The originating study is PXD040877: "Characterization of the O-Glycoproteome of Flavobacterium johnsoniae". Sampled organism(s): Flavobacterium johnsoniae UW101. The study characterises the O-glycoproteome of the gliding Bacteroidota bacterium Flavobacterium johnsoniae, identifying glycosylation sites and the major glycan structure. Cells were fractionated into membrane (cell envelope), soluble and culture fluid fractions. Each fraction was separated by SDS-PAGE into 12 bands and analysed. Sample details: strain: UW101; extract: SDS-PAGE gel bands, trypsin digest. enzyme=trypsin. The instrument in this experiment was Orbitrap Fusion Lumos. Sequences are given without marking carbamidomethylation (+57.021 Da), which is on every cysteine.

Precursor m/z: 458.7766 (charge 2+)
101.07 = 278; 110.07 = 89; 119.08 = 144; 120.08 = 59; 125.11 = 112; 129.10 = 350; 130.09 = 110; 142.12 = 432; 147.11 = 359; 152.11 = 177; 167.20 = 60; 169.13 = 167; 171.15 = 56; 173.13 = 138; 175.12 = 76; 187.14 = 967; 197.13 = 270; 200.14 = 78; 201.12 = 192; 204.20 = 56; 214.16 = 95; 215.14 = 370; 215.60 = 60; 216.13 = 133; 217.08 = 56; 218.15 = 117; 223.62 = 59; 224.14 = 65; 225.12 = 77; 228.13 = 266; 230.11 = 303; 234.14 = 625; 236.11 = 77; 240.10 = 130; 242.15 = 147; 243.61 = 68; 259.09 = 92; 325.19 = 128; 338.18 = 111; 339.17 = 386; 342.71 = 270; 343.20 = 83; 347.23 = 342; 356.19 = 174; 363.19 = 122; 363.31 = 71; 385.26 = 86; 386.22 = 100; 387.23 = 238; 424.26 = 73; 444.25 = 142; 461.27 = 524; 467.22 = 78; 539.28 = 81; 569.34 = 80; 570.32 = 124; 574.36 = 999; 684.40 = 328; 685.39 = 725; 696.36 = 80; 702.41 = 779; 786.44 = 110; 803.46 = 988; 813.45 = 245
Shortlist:
1. LTQLNLSK, 0.99
Modifications: none; Formula: C40H73N11O13; Calculated monoisotopic mass: 915.5389 Da; Backbone bonds with an ion: 7 of 7; Neutral mass: 915.539 Da
Labelled peaks: 101.07 Imm-Q; 129.10 y1-H2O; 130.09 y1-NH3; 147.11 y1; 173.13 int(LS-CO); 187.14 a2; 197.13 b2-H2O; 200.14 int(LN-CO); 201.12 int(LS); 214.16 int(QL-CO); 215.14 b2; 216.13 y2-H2O; 228.13 int(LN); 230.11 int(TQ); 234.14 y2; 242.15 int(QL); 325.19 b3-H2O; 342.71 y6-H2O++; 347.23 y3; 356.19 int(QLN); 444.25 y4-NH3; 461.27 y4; 570.32 b5; 574.36 y5; 684.40 y6-H2O; 685.39 y6-NH3; 702.41 y6; 786.44 y7-NH3; 803.46 y7